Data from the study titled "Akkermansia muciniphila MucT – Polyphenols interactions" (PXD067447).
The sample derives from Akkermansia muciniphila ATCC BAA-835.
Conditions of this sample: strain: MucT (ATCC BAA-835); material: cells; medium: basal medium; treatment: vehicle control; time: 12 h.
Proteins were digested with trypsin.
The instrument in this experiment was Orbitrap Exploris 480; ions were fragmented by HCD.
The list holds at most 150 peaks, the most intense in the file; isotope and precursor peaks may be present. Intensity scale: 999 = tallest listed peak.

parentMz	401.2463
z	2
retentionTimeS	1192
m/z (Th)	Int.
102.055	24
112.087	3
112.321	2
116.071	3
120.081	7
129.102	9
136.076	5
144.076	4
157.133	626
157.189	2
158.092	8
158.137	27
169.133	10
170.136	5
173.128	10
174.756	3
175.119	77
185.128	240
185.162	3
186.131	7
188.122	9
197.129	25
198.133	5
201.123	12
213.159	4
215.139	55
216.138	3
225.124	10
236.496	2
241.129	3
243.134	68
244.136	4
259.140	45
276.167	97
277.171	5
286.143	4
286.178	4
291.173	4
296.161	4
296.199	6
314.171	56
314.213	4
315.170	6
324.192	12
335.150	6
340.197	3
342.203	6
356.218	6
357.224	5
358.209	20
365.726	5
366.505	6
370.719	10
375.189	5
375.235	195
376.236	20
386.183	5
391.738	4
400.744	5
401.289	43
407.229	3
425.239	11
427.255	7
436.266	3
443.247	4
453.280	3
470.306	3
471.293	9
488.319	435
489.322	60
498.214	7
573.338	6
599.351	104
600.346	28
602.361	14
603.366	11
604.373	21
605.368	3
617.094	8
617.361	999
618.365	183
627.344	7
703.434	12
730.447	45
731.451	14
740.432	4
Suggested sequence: ALELVTR
Posterior probability: 99%
Modifications: none
Formula: C35H64N10O11
Precursor mass error: +3.0 ppm
Matched intensity: 91%
Bond coverage: 6 of 6
From protein: Polyribonucleotide nucleotidyltransferase (pnp, B2UNA9)
Order not fixed by the main ion series: none
Matched peaks: E immonium (102.055); R-NH3 immonium (112.087); a2 (157.133); y1-NH3 (158.092); a2 iso1 (158.137); int VT-CO (173.128); y1 (175.119); b2 (185.128); b2 iso1 (186.131); int VT (201.123); int LV (213.159); int LE-CO (215.139); int LE-H2O (225.124); int LE (243.134); int LE iso1 (244.136); y2-NH3 (259.140); y2 (276.167); y2 iso1 (277.171); a3 (286.178); b3-H2O (296.161); b3 (314.171); int ELV-H2O (324.192); int ELV (342.203); int LEL (356.218); y3-H2O (357.224); y3-NH3 (358.209); y6^2+ (365.726); y3 (375.235); y3 iso1 (376.236); b4 (427.255); int ELVT (443.247); y4-H2O (470.306); y4-NH3 (471.293); y4 (488.319); y4 iso1 (489.322); y5-H2O (599.351); y5 (617.361); y5 iso1 (618.365); y6 (730.447); y6 iso1 (731.451)